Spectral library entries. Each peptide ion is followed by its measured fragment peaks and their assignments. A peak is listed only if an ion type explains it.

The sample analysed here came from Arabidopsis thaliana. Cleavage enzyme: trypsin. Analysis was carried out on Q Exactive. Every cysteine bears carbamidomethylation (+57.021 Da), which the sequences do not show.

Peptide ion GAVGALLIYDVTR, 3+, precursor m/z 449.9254
(136.0758 100) [imm Y];
(653.3232 76) [y(5)];
(375.2347 65) [y(3)];
(490.2618 57) [y(4)];
(175.1189 45) [y(1)];
(101.0715 33) [a(2)];
(766.4095 29) [y(6)];
(129.1024 27) [VG-28 internal];
(242.1497 26) [GAL internal];
(259.1392 20) [y(2)-17];
(228.1343 14) [b(3)];
(276.1658 12) [y(2)];
(279.0975 12) [YD internal];
(157.0974 11) [VG internal];
(879.4995 11) [y(7)];
(129.0659 10) [b(2)];
(356.1923 10) [b(5)];
(469.2769 8) [b(6)];
(441.2818 8) [a(6)];
(355.2334 8) [GALL internal];
(199.1803 8) [LL-28 internal];
(328.1977 6) [a(5)];
(158.0915 4) [y(1)-17];
(227.1748 2) [LL internal];
(341.2180 2) [VGAL internal]
Estimated confidence: 0.99